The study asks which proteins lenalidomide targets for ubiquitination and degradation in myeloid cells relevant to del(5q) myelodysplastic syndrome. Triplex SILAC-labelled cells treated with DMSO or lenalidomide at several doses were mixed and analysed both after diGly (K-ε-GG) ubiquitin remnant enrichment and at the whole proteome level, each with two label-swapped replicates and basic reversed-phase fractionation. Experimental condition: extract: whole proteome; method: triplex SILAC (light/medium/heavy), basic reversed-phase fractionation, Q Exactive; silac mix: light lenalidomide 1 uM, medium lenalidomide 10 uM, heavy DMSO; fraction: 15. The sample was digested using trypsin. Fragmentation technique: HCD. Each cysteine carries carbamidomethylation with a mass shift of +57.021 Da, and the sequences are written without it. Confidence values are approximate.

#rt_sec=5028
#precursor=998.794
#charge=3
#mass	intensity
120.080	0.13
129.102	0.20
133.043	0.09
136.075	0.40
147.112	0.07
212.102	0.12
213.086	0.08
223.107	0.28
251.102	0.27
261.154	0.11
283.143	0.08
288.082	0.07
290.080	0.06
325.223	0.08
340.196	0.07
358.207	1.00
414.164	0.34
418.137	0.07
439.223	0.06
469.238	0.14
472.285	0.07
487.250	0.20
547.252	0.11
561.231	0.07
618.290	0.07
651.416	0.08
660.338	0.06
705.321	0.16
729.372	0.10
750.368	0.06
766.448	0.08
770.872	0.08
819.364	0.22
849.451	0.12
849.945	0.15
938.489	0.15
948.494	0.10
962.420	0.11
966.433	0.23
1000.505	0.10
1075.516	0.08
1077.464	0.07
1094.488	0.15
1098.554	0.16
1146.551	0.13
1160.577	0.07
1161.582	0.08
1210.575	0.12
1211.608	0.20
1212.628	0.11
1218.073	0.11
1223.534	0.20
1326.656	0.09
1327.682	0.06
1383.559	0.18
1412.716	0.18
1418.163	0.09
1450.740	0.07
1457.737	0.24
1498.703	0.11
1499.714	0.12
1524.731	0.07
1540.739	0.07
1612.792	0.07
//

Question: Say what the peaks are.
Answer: 147.112 [y1], 261.154 [y2], 358.207 [y3], 487.250 [y4], 618.290 [y5], 705.321 [y6], 819.364 [y7], 966.433 [y8], 1094.488 [y9], 1223.534 [y10], 1383.559 [y11], 251.102 [b2], 414.164 [b3], 561.231 [b4], 1098.554 [b9], 1326.656 [b11], 1498.703 [b13], 129.102 [y1-H2O], 340.196 [y3-H2O], 469.238 [y4-H2O], 1077.464 [y9-NH3], 223.107 [a2], 212.102 [int PN], 288.082 [int DGD], 290.080 [int CE], 325.223 [int PVK], 418.137 [int CEQ], 651.416 [int PVKNVI], 120.080 [F immonium], 133.043 [C(cam) immonium], 136.075 [Y immonium], 1499.714 [b13 isotope]

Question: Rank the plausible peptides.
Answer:
1. SYYFPVKNVIDGDLCEQFNSMEPNK, almost certain, 99%

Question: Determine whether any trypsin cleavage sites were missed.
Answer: 1 skipped, after K7.